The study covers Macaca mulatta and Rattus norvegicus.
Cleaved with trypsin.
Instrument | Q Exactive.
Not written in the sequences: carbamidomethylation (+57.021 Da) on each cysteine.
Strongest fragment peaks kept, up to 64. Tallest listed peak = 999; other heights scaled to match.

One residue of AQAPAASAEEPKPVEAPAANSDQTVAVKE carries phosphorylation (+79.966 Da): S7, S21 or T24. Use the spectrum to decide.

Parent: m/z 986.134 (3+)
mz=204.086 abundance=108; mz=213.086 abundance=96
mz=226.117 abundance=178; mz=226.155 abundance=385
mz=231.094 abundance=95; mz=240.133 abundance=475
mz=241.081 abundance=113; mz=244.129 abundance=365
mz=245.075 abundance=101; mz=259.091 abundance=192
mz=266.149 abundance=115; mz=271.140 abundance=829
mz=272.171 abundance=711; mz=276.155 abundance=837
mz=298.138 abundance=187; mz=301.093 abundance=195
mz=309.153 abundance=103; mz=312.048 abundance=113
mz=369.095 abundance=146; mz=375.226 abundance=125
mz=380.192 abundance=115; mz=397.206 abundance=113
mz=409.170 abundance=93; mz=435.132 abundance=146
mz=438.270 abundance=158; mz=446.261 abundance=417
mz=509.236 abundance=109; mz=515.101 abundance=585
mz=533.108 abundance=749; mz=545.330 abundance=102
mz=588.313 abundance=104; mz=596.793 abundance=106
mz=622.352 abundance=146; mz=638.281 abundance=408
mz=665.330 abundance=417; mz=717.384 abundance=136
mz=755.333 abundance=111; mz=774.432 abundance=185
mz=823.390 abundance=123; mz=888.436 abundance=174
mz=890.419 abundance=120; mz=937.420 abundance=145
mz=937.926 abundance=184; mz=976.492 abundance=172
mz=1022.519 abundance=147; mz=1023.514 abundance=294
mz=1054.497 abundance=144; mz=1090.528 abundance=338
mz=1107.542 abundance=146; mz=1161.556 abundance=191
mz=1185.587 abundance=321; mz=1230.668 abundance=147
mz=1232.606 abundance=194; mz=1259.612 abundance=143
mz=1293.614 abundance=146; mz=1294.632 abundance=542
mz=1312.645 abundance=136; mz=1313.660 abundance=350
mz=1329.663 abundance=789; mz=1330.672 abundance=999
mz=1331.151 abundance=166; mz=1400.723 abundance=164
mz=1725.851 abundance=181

The site that agrees with y13 2+ at 665.330, y10 at 1090.528 and y12 at 1232.606 is S7 and not S21. When tested against y13 2+ at 665.330, y10 at 1090.528 and y12 at 1232.606, the placement at S7 holds and the placement at T24 does not. The modification lies on S7, hence AQAPAAS[Phospho]AEEPKPVEAPAANSDQTVAVKE.

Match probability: 99%
Peak annotations:
mz,ion
240.133,APA internal
271.140,b3
276.155,y2
298.138,EAP internal
375.226,y3
397.206,PVEA internal
446.261,y4
545.330,y5
622.352,PKPVEA internal
665.330,y13 2+
774.432,y7
976.492,y9
1090.528,y10
1161.556,y11
1232.606,y12
1259.612,y24 2+
1294.632,y26-H3PO4 2+
1312.645,y13-NH3
1329.663,y13
1330.672,y13 iso1
1400.723,y14
1725.851,y17